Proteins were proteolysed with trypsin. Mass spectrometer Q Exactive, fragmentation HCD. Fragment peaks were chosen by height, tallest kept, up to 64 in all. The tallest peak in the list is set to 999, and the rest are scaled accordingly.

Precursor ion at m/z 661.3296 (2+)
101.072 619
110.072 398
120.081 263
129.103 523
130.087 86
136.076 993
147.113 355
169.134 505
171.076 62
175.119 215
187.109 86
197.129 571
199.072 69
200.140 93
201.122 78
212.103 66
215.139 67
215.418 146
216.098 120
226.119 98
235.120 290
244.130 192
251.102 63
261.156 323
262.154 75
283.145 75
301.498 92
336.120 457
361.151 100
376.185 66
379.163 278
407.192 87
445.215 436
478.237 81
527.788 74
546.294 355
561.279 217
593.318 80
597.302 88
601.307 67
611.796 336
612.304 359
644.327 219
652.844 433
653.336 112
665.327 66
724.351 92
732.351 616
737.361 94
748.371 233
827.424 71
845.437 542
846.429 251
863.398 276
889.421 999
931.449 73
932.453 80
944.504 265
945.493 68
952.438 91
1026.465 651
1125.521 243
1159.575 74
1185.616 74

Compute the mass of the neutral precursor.
1320.645 Da, calculated as (m/z − 1.00728) × 2.

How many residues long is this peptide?
It contains 11 residues.

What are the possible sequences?
1) VPVYDFTTHSR (near certain)

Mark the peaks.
{"y1+": 175.119, "y2+": 262.154, "y5+": 601.307, "y6+": 748.371, "y7+": 863.398, "y8+": 1026.465, "y9+": 1125.521, "y10++": 611.796, "b2+": 197.129, "a2+": 169.134, "immonium H": 110.072, "immonium F": 120.081, "immonium Y": 136.076}

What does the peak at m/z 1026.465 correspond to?
m/z 1026.465 is labelled y8+, which refers to the last 8 residues (YDFTTHSR), charge 1+.

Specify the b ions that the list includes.
b2.